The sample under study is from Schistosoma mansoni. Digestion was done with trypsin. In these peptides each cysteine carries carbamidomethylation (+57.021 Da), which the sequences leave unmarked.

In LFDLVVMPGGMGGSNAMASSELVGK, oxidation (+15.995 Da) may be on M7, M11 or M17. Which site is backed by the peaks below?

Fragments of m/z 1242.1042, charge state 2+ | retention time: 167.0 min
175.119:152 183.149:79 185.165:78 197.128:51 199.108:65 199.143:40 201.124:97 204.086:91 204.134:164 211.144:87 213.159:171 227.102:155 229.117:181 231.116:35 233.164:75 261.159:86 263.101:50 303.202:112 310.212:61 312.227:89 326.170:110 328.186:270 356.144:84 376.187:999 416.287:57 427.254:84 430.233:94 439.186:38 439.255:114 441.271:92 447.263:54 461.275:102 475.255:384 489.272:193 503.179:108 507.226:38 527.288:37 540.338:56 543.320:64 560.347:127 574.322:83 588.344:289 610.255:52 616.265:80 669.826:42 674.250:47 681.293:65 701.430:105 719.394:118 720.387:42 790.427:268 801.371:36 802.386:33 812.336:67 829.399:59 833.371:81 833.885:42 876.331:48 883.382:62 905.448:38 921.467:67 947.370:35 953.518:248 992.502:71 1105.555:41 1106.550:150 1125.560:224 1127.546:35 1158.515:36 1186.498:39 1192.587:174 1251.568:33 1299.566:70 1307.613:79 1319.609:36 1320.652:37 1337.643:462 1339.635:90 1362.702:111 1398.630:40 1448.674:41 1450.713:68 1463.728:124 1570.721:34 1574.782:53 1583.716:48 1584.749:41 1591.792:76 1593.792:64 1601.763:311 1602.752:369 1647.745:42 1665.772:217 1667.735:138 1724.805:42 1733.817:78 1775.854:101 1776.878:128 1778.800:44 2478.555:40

The modification resides on M11; written in full, LFDLVVMPGGM[Oxidation]GGSNAMASSELVGK. M11, not M7, is consistent with y18^2+ at 833.371 and y18 at 1665.772. Supporting ion data: y10 at 992.502, y11 at 1106.550 and y14 at 1307.613. Fit: M11, not M17.

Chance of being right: 0.99
Interpreted peaks: 376.187 -> b3; 475.255 -> int(FDLV); 1601.763 -> y18-64; 588.344 -> b5; 328.186 -> int(DLV); 790.427 -> y8; 1665.772 -> y18; 489.272 -> b4; 204.134 -> y2; 1106.550 -> y11; 560.347 -> a5; 719.394 -> y7; 303.202 -> y3; 461.275 -> a4; 312.227 -> int(LVV); 261.159 -> b2; 427.254 -> int(DLVV); 833.371 -> y18^2+; 1307.613 -> y14; 233.164 -> a2; 992.502 -> y10; 921.467 -> y9; 416.287 -> y4; 1778.800 -> y19-18; 1647.745 -> y18-18